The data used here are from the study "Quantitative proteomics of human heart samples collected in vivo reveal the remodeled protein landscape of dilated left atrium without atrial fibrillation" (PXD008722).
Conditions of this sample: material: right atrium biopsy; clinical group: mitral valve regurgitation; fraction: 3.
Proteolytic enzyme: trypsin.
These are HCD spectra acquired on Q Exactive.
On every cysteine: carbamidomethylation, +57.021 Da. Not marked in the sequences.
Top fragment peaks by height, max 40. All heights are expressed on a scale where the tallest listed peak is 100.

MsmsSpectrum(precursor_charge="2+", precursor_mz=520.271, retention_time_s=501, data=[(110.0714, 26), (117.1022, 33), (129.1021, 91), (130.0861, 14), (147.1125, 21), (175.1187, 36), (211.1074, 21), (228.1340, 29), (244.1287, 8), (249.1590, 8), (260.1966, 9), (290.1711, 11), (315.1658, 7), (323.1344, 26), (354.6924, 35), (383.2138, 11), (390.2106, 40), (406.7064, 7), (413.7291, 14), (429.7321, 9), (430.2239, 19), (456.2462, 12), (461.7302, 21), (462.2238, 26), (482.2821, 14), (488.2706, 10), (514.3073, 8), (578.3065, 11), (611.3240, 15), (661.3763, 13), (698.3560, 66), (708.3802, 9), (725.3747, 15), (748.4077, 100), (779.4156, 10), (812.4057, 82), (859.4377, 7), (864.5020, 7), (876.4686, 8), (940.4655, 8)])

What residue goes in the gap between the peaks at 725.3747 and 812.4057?
The gap is 87.0310, which matches serine (S), residue mass 87.0320.

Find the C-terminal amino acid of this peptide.
R, arginine.

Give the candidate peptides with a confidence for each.
VQSFQM[Oxidation]KR (0.99)

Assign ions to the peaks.
m/z 175.12: y1+
m/z 578.31: y4+
m/z 725.37: y5+
m/z 812.41: y6+
m/z 406.71: y6++
m/z 940.47: y7+
m/z 228.13: b2+
m/z 315.17: b3+
m/z 514.31: y4-CH4SO+
m/z 661.38: y5-CH4SO+
m/z 748.41: y6-CH4SO+
m/z 876.47: y7-CH4SO+
m/z 461.73: y7-H2O++
m/z 462.22: y7-NH3++
m/z 211.11: b2-NH3+
m/z 488.27: p-CH4SO++